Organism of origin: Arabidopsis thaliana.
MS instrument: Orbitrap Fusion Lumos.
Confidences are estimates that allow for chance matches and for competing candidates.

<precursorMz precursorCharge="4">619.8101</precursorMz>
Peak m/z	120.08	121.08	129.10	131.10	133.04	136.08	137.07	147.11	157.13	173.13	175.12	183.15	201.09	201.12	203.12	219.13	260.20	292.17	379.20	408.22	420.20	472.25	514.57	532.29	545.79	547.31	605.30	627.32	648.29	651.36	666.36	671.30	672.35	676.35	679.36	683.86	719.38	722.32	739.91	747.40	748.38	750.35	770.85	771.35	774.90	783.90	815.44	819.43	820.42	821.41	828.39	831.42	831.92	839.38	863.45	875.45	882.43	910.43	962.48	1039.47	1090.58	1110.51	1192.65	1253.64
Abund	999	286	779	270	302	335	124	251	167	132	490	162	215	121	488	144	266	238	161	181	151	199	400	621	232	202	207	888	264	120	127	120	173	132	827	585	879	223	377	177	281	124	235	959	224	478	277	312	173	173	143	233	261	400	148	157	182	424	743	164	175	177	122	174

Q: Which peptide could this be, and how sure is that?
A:
- DRFLFC(+57.02)AEAIYKSQAETGEIK (confidence 99%)

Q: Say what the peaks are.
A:
immonium F 120.08
y1-H2O 129.10
immonium C(cam) 133.04
immonium Y 136.08
y1 147.11
int(AE) 201.09
y2 260.20
int(YK) 292.17
int(YKS) 379.20
int(FLF) 408.22
b6++ 420.20
b4 532.29
y10++ 545.79
y5 547.31
y11++ 627.32
a5 651.36
y6 676.35
b5 679.36
y12++ 683.86
y13++ 719.38
y7 747.40
y14-H2O++ 774.90
y14++ 783.90
y15++ 819.43
b6 839.38
y8 875.45
a7 882.43
b7 910.43
y9 962.48
b8 1039.47
y10 1090.58
b9 1110.51
y11 1253.64